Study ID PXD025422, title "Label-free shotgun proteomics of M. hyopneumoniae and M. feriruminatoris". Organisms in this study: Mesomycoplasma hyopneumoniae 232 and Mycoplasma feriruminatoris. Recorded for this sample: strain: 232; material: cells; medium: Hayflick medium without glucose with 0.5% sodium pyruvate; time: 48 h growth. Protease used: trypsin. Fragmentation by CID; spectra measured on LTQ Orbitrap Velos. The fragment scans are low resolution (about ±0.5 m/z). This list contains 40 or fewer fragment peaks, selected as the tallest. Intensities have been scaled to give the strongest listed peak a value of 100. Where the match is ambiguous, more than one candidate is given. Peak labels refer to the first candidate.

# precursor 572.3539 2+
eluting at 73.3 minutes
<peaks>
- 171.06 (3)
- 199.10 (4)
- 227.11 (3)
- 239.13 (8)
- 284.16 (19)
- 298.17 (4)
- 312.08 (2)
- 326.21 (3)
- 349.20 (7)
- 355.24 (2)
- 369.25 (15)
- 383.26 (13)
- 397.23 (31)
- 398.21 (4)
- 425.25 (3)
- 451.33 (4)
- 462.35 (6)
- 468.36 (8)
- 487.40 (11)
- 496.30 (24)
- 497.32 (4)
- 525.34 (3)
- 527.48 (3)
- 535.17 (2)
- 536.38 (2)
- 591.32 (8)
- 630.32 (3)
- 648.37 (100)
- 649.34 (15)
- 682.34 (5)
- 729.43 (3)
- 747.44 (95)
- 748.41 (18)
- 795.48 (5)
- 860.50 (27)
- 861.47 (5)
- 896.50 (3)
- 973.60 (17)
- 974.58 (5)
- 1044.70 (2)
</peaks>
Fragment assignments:
m/z 349.20: y3 +TTK
m/z 462.35: y4 +L
m/z 591.32: y5 +E
m/z 648.37: y6 +G
m/z 747.44: y7 +V
m/z 860.50: y8 +I
m/z 973.60: y9 +L
m/z 487.40: y9++
m/z 1044.70: y10 +A
m/z 171.06: b2 +VA
m/z 284.16: b3 +L
m/z 397.23: b4 +I
m/z 496.30: b5 +V
m/z 682.34: b7 +GE
m/z 795.48: b8 +L
m/z 896.50: b9 +T
m/z 630.32: y6-H2O
m/z 729.43: y7-H2O
m/z 369.25: a4
m/z 468.36: a5
m/z 525.34: a6
m/z 398.21: b4 M+1
m/z 497.32: b5 M+1
m/z 649.34: y6 M+1
m/z 748.41: y7 M+1
m/z 861.47: y8 M+1
m/z 974.58: y9 M+1
What it could be:
1) VALIVGELTTK [near certain]
Calculated monoisotopic mass: 1142.6911 Da
Precursor error: +1.9 ppm
Explained intensity: 89%
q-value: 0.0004
Protein match: PDxFFG protein (mhp165, Q601N7)
Location: 437-447
Protein's organism: Mesomycoplasma hyopneumoniae
Residues the ladder does not order: T10-K11